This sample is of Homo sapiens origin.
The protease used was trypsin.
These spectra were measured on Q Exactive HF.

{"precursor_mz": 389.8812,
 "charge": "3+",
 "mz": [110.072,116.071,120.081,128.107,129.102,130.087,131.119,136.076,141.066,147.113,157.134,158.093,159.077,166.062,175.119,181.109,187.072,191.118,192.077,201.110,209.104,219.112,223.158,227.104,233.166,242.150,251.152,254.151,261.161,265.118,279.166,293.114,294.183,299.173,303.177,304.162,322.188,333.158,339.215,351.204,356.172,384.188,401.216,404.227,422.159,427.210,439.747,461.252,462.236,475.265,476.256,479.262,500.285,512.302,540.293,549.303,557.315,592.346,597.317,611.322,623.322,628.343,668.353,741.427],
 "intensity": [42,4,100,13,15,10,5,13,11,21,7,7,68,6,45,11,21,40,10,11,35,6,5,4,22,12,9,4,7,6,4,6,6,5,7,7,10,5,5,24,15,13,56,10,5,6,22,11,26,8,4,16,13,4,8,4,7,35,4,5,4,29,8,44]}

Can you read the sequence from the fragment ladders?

Precursor at m/z 389.8812 and 3+, hence neutral mass 1166.622 Da.

y ions: C-terminus first, starting mass water plus a proton (19.018):
y1 175.119: +156.101 = R
y2 304.162: +129.043 = E
y3 401.216: +97.054 = P
y4 500.285: +99.069 = V
y5 628.343: +128.058 = Q
y6 741.427: +113.084 = L/I
MH+ exceeds the last y ion by 426.20, corresponding to a gap (residues unknown)

b ladder, read from the N-terminal end, beginning with a proton (1.007):
b2 219.112: +218.105 = a gap (could be A + F, in either order)
b4 427.210: +208.098 = a gap (could be A + H, in either order)
b5 540.293: +113.083 = L/I
b6 668.353: +128.060 = Q

Combined: [218.105 Da][208.098 Da]LQVPER. These steps give only the mass of each gap. L stands for leucine or isoleucine, which have the same mass.

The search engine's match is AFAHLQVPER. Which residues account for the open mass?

- AF: calculated 218.106, observed 218.105
- AH: calculated 208.096, observed 208.098
Whole peptide: calculated 1166.620 Da, measured 1166.622.

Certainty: 0.99
Annotated peaks:
mz,ion
110.07,imm H
120.08,imm F
158.09,y1-NH3+
175.12,y1+
181.11,internal AH-CO
191.12,a2+
201.11,y3++
209.10,internal AH
219.11,b2+
223.16,internal HL-CO
227.10,internal PE
242.15,internal LQ
251.15,internal HL
304.16,y2+
322.19,internal AHL
356.17,internal FAH
384.19,y3-NH3+
401.22,y3+
427.21,b4+
439.75,y7++
475.27,y8++
500.29,y4+
512.30,a5+
540.29,b5+
611.32,y5-NH3+
628.34,y5+
668.35,b6+
741.43,y6+